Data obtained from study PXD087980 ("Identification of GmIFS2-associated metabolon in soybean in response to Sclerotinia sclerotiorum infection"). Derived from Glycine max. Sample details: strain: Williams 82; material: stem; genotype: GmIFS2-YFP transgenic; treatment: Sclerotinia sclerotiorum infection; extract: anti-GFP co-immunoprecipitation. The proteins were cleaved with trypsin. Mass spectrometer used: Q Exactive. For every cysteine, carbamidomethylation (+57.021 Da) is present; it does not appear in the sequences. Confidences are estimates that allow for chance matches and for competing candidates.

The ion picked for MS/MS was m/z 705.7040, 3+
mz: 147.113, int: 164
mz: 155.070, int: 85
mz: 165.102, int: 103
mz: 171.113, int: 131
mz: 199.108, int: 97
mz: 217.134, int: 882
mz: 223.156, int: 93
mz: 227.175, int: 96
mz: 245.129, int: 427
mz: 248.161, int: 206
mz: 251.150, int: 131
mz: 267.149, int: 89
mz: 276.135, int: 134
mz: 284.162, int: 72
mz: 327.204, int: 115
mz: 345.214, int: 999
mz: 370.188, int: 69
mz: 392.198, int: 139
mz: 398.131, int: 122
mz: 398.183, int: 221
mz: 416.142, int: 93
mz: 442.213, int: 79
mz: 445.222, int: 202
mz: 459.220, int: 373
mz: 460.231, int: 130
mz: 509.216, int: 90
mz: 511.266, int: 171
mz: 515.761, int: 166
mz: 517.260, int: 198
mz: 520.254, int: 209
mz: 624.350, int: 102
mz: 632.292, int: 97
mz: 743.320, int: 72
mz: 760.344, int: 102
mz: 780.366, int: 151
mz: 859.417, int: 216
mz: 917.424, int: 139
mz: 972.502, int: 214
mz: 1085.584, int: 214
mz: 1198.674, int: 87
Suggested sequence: PFFQPYHLIIVQDGDPTK - 0.99
Mods: none | Chemical formula: C101H147N23O27 | Precursor mass error: +3.1 ppm | Intensity explained: 86% | Bond coverage: 14 of 17 | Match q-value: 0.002 | Measured neutral mass: 2114.090 Da | Order not shown by the fragments: P1-F2, P5-Y6, G14-D15
Interpreted peaks: 147.11 [y1], 248.16 [y2], 345.21 [y3], 517.26 [y5], 632.29 [y6], 760.34 [y7], 859.42 [y8], 972.50 [y9], 1085.58 [y10], 1198.67 [y11], 245.13 [b2], 392.20 [b3], 520.25 [b4], 780.37 [b6], 917.42 [b7], 459.22 [b7++], 515.76 [b8++], 327.20 [y3-H2O], 743.32 [y7-NH3], 217.13 [a2], 171.11 [int PT-CO], 199.11 [int PT], 223.16 [int HL-CO], 227.18 [int LI], 251.15 [int HL], 276.14 [int FQ], 398.18 [int PYH], 416.14 [int QDGD], 511.27 [int PYHL], 624.35 [int PYHLI]